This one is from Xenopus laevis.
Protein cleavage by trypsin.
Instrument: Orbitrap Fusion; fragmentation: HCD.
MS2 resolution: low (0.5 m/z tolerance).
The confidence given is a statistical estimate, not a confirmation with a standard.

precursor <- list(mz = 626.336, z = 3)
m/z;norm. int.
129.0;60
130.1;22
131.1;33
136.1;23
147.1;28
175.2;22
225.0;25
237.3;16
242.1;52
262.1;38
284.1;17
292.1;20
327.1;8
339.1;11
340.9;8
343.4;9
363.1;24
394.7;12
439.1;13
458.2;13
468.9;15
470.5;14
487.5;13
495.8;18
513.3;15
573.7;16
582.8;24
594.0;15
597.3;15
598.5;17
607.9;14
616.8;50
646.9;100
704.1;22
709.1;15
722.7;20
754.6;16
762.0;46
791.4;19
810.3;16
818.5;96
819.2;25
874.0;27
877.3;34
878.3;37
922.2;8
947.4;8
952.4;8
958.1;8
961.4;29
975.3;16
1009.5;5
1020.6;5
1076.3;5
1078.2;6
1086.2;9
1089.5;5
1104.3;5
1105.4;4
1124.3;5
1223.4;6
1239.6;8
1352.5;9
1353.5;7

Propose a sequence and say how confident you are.
LQLDDPSRVQQAELHK
Assignment confidence: confident

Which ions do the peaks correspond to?
129.0 is y1-H2O; 147.1 is y1; 225.0 is b2-NH3; 242.1 is b2; 284.1 is y2; 327.1 is a3; 597.3 is y5; 598.5 is y10(2+); 646.9 is y11(2+); 762.0 is y13(2+); 818.5 is y14(2+); 952.4 is y8

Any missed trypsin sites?
The peptide has 1, after R8.

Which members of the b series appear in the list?
b2.

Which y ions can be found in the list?
y1, y2, y5, y8, y10, y11, y13 and y14.

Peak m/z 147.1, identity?
The signal at m/z 147.1 is annotated y1: the last residue (K), charge 1+.